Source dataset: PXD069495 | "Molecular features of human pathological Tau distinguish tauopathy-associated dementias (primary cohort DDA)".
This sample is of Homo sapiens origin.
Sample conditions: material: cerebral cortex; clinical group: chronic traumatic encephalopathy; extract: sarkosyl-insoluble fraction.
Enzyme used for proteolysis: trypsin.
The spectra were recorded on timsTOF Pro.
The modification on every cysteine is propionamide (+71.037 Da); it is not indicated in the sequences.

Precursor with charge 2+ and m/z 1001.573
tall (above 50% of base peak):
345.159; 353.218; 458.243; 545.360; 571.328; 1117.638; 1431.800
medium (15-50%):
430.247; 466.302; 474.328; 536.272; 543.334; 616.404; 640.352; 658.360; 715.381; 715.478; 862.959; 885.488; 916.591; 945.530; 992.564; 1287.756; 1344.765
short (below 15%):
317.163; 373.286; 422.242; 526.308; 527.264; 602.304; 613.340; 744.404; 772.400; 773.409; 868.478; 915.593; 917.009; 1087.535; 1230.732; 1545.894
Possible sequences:
  IGCLLSGGLDSSLVAATLLK, probability 99%
Modified residues: only the fixed ones; Formula: C88H156N22O28S; Calculated monoisotopic mass: 2001.1180 Da; Explained intensity: 77%; Backbone bonds with an ion: 13 of 19; Source protein: Asparagine synthetase [glutamine-hydrolyzing] (ASNS, P08243); Organism: Homo sapiens; Neutral mass: 2001.131 Da; Residues whose order the peaks leave open: I1-C3, D10-S11, S12-L13, L18-K20
Fragment assignments: b5+ (571.328) | b4+ (458.243) | b3+ (345.159) | y5+ (545.360) | y15+ (1431.800) | y11+ (1117.638) | a5+ (543.334) | y6+ (616.404) | a4+ (430.247) | y4+ (474.328) | b6+ (658.360) | y14+ (1344.765) | b9+ (885.488) | b7+ (715.381) | b6-H2O+ (640.352) | y7+ (715.478) | y13+ (1287.756) | prec-H2O++ (992.564) | y12+ (1230.732) | b8+ (772.400) | y9+ (915.593) | a8+ (744.404) | y3+ (373.286) | b11+ (1087.535) | a3+ (317.163)